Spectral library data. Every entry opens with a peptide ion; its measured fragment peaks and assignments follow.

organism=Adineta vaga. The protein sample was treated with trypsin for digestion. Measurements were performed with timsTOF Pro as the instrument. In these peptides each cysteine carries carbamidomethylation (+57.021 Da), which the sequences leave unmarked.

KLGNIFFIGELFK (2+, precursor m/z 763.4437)
294.170;2, 332.116;1, 334.143;2
368.233;2, 391.207;2, 396.224;6 (b4-NH3)
447.227;2 (FIGE internal), 490.726;2, 498.339;5 (a5)
507.810;2, 509.303;3 (b5-NH3), 526.336;5 (b5)
539.253;1, 544.304;2, 559.283;1
593.294;3, 593.331;6 (y5), 613.328;1
614.299;1, 628.379;2, 645.414;2 (a6)
673.400;5 (b6), 675.358;2, 706.416;2 (y6)
707.379;3, 723.367;2, 754.936;4 (p-NH3 2+)
754.965;2, 806.409;2, 820.471;3 (b7)
853.483;6 (y7), 853.507;1, 933.546;4 (b8)
968.128;2, 1000.546;6 (y8), 1119.624;6 (b10)
1232.703;2 (b11), 1284.705;3 (y11), 1525.882;100 (p)
3116.535;9
How sure: 0.99

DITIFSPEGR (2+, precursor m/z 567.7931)
312.157;17 (b3-H2O), 330.166;8 (b3), 341.150;3
370.219;3, 391.194;4, 425.239;4 (b4-H2O)
453.919;3, 458.235;13 (y4), 489.270;3
502.232;3, 504.277;7, 528.238;4 (y5-NH3)
545.266;33 (y5), 545.287;3, 557.793;6
559.263;8, 559.281;4 (p-NH3 2+), 582.333;5
607.320;12, 633.319;12, 662.335;3
672.355;4, 674.319;6 (y6-H2O), 681.356;4
692.338;100 (y6), 692.367;3, 706.342;3
712.345;8, 723.374;4, 723.897;5
793.397;4, 796.379;16, 805.419;32 (y7)
820.411;3, 820.433;3, 906.466;40 (y8)
1093.539;3, 1097.562;10, 1136.561;11
1445.760;7
How sure: 0.99

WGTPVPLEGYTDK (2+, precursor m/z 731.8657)
244.108;8 (b2), 307.145;5, 328.132;5
345.156;17 (b3), 370.195;5, 439.227;5
495.272;8, 512.283;5, 523.261;10 (b5-H2O)
541.274;9 (b5), 583.274;12 (y5), 610.320;8 (y11 2+)
610.813;6, 618.353;6, 629.825;8 (y12-H2O 2+)
666.363;5, 712.314;11 (y6), 776.348;8
825.403;5 (y7), 846.470;4, 875.448;9
922.452;100 (y8), 947.537;5, 974.553;6
1021.513;7 (y9), 1032.498;4, 1074.581;6
1085.588;8, 1118.574;63 (y10), 1190.625;12
1201.613;36 (y11-H2O), 1245.602;7, 1259.640;8
1276.643;8 (y12), 1427.690;17, 1444.707;37
1462.750;27, 1736.863;5, 3148.508;4
5000.000;8
How sure: 0.99

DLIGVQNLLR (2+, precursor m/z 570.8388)
201.113;1, 201.124;1 (a2), 229.118;2 (b2)
285.150;1, 288.205;2 (y2), 342.201;3 (b3)
399.223;3 (b4), 401.290;1 (y3), 456.790;2 (y8 2+)
468.263;1, 515.332;11 (y4), 518.327;2
608.346;1 (b6-H2O), 625.366;3, 643.391;29 (y5)
654.358;1, 703.363;2, 742.462;14 (y6)
742.487;1, 782.455;4 (y7-NH3), 799.478;100 (y7)
912.562;22 (y8), 934.491;3, 1036.641;1
2402.221;1, 3647.354;2, 3993.230;2
4790.986;2
How sure: 0.99